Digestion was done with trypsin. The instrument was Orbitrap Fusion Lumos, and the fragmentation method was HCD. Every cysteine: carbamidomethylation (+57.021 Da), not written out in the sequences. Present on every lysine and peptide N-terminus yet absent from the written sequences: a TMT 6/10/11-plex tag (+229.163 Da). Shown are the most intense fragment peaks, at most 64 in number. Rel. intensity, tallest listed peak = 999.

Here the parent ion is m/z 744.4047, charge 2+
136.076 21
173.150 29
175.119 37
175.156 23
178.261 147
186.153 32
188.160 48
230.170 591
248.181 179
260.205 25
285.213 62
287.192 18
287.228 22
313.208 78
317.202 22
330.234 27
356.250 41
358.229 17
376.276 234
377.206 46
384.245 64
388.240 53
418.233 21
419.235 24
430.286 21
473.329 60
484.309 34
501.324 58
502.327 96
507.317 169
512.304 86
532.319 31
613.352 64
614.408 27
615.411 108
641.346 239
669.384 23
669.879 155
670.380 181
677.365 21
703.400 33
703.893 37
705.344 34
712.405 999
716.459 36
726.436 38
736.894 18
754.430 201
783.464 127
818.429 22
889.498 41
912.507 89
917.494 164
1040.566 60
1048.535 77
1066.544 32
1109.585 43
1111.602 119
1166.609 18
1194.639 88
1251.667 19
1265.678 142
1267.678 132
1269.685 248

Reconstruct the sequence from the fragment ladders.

Precursor m/z = 744.4047, charge = 2+, neutral mass = 1486.795 Da.

We read the y series from the C-terminus, starting from water plus a proton (19.018):
y1 376.276: +357.258 = K(+229.16)
y2 507.317: +131.041 = M
y3 670.380: +163.063 = Y
y4 783.464: +113.084 = L/I
y5 912.507: +129.043 = E
y6 1040.566: +128.059 = Q
y7 1111.602: +71.036 = A
Last y -> MH+ (whole peptide): 376.20 = M(+15.99) with the terminal +229.16

b fragments, read from the N-terminus, starting with one proton (1.007):
b1 377.206: +376.199 = M(+15.99) with the terminal +229.16
b(n) 705.344: +328.138 = a gap (residues unknown)
b(n) 818.429: +113.085 = L/I
From: last b ion; to: whole peptide (MH+ - H2O); difference: 651.36 = a gap (residues unknown)

The spectrum is assigned to M[Oxidation]AQELYMK, calculated mass 1486.793 Da. The mass differences alone cannot distinguish L from I.

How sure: 99%
Assigned peaks:
136.076 → Imm-Y
230.170 → whole tag
376.276 → y1
377.206 → b1
384.245 → b2-CH4SO
507.317 → y2
512.304 → b3-CH4SO
641.346 → b4-CH4SO
670.380 → y3
705.344 → b4
712.405 → parent-CH4SO(2+)
754.430 → b5-CH4SO
783.464 → y4
818.429 → b5
912.507 → y5
917.494 → b6-CH4SO
1040.566 → y6
1048.535 → b7-CH4SO
1111.602 → y7